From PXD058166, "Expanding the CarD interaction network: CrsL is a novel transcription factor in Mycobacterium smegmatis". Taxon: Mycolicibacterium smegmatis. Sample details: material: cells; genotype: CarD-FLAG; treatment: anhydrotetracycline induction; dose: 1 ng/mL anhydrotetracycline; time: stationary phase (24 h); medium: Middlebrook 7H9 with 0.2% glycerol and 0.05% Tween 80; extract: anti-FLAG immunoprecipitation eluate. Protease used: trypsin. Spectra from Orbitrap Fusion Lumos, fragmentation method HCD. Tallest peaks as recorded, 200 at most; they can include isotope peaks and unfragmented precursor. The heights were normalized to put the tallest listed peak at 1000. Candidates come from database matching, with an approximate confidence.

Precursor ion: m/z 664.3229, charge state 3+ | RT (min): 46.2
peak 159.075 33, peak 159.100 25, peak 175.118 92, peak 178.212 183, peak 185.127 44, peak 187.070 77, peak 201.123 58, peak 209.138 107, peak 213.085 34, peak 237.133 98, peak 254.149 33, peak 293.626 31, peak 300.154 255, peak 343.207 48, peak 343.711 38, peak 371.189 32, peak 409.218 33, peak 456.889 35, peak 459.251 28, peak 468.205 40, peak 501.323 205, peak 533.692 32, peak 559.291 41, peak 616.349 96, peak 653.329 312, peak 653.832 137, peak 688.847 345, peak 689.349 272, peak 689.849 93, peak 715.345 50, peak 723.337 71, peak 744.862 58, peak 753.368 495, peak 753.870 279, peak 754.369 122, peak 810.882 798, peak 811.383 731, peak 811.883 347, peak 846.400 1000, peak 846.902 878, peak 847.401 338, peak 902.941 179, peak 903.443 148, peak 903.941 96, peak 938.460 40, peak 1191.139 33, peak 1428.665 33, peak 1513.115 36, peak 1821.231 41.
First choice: ADIADEASTAAMIDDIGRR
Confidence in the match: confident
Elemental formula: C80H135N25O32S | Monoisotopic mass: 1989.9426 Da | Error: +2.2 ppm | Share of listed intensity explained: 87% | Bonds covered: 10 of 18 | From protein: Short-chain dehydrogenase/reductase SDR (MSMEI_0515, I7G1Z1) | Measured neutral mass: 1989.947 Da
Fragment ions:
159.075	a2
175.118	y1
185.127	internal IA
187.070	b2
300.154	b3
371.189	b4
468.205	b5-H2O
501.323	y4
559.291	y10++
616.349	y5
653.329	y12++
653.832	y12++ isotope
688.847	y13++
689.349	y13++ isotope
689.849	y13++ 2nd isotope
744.862	y14-NH3++
753.368	y14++
753.870	y14++ isotope
754.369	y14++ 2nd isotope
810.882	y15++
811.383	y15++ isotope
811.883	y15++ 2nd isotope
846.400	y16++
846.902	y16++ isotope
847.401	y16++ 2nd isotope
902.941	y17++
903.443	y17++ isotope
903.941	y17++ 2nd isotope